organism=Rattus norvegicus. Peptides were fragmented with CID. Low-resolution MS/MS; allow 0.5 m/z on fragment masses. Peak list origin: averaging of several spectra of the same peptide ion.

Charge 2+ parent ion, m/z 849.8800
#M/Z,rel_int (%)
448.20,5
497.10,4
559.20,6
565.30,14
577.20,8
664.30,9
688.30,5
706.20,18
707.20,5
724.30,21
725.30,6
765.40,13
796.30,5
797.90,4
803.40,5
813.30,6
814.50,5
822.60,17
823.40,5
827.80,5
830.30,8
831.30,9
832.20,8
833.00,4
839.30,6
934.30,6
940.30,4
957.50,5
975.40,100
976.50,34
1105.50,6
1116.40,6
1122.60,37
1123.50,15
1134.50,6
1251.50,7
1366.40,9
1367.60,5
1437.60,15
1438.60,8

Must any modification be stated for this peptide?
Yes, record carbamidomethylation on C2.

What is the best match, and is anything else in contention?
{"TC[+57.0215]ADEFPLTVDSSEK": "99%"}

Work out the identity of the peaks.
- b4+, 448.20
- b5-H2O+, 559.20
- y5+, 565.30
- b5+, 577.20
- y6+, 664.30
- b6-H2O+, 706.20
- b6-H2O+ iso1, 707.20
- b6+, 724.30
- b6+ iso1, 725.30
- y7+, 765.40
- b7-H2O+, 803.40
- b8+, 934.30
- y9-H2O+, 957.50
- y9+, 975.40
- y9+ iso1, 976.50
- y10-NH3+, 1105.50
- b10-H2O+, 1116.40
- y10+, 1122.60
- y10+ iso1, 1123.50
- b10+, 1134.50
- y11+, 1251.50
- y12+, 1366.40
- y12+ iso1, 1367.60
- y13+, 1437.60
- y13+ iso1, 1438.60

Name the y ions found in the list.
y5, y6, y7, y9, y10, y11, y12 and y13.

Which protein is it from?
Metalloreductase STEAP4 (Steap4, Q4V8K1), residues 4 to 18.

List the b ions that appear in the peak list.
b4, b5, b6, b8 and b10.

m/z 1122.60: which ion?
The ion observed at m/z 1122.60 is y10+. It represents the last 10 residues (FPLTVDSSEK), charge 1+.